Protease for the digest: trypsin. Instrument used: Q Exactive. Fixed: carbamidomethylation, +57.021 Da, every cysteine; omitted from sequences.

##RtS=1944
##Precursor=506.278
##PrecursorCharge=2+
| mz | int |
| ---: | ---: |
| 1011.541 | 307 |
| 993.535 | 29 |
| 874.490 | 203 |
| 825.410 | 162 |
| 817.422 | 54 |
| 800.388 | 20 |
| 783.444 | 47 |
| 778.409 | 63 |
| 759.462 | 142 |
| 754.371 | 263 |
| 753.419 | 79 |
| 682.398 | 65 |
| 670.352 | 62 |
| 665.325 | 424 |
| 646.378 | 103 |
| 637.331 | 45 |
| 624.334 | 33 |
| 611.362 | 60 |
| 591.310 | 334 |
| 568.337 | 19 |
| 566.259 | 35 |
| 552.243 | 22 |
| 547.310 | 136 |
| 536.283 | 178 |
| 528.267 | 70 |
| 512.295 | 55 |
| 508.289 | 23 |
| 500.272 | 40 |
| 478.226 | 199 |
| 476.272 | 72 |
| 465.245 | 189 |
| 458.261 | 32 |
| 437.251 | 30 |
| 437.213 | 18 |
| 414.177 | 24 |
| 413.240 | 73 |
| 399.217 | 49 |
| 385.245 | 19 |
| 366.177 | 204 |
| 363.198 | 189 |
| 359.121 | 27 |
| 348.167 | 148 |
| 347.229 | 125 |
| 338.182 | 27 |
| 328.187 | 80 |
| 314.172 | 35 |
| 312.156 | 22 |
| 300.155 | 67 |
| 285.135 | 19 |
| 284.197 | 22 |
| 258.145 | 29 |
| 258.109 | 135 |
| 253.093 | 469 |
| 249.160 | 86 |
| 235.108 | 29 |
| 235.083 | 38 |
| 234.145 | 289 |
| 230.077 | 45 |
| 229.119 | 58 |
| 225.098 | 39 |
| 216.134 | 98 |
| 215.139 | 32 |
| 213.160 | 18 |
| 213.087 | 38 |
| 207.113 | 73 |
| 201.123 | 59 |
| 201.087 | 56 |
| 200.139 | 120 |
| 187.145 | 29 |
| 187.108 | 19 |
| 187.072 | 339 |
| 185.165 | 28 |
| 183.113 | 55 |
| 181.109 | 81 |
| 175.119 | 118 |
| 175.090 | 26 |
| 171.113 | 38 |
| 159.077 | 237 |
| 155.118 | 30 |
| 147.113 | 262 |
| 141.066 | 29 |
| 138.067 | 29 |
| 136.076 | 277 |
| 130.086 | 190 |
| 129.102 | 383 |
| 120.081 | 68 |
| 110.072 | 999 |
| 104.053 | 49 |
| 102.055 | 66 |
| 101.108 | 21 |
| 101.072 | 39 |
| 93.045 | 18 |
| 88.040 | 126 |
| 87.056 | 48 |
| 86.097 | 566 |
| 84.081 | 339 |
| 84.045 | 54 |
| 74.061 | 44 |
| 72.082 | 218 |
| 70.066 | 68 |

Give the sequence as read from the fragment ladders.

The precursor sits at m/z 506.278 with charge 2+, so the neutral mass is 1010.541 Da.

Stepping through the y ions from the C-terminus, beginning from water plus a proton (19.018):
y1 147.113: +128.095 = K
y2 234.145: +87.032 = S
y3 347.229: +113.084 = L/I
y4 476.272: +129.043 = E
y5 547.310: +71.038 = A
y6 646.378: +99.068 = V
y7 759.462: +113.084 = L/I
y8 874.490: +115.028 = D
From the last y ion up to MH+: 137.06 = H

Series: b; read from: N-terminus; start: a proton (1.007):
b2 253.093: +252.086 = a gap that could be D + H
b3 366.177: +113.084 = L/I
b4 465.245: +99.068 = V
b5 536.283: +71.038 = A
b6 665.325: +129.042 = E
b7 778.409: +113.084 = L/I
Delta mass, final b ion to full peptide (MH+ minus water): 215.13 = a gap that could be K + S

Peptide: HDIVAELSK | calculated mass: 1010.540 Da. These steps cannot tell L from I.

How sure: 99%
Labelled peaks: V immonium = 72.082, E-H2O immonium = 84.045, K-NH3 immonium = 84.081, L/I immonium = 86.097, D immonium = 88.040, K immonium = 101.108, E immonium = 102.055, H immonium = 110.072, y1-H2O = 129.102, y1-NH3 = 130.086, y1 = 147.113, int. VA = 171.113, int. LS-H2O = 183.113, int. IV-CO = 185.165, int. AE = 201.087, int. LS = 201.123, int. IV = 213.160, y2-H2O = 216.134, a2 = 225.098, int. DI = 229.119, y2 = 234.145, b2-H2O = 235.083, b2 = 253.093, int. IVA = 284.197, int. VAE = 300.155, int. AEL = 314.172, int. DIV = 328.187, a3 = 338.182, y3 = 347.229, b3-H2O = 348.167, b3 = 366.177, int. IVAE = 413.240, a4 = 437.251, y4-H2O = 458.261, b4 = 465.245, y4 = 476.272, a5 = 508.289, b5 = 536.283, y5 = 547.310, a6 = 637.331, y6 = 646.378, b6 = 665.325, y7 = 759.462, b7 = 778.409, y8 = 874.490, prec = 1011.541
Likely co-fragmented peptide: DAAYLDTSR/2 at m/z 506.24, with y1 = 175.119, b2 = 187.072, b3 = 258.109, y3 = 363.198, y4 = 478.226, y5 = 591.310, y6 = 754.371, y7 = 825.410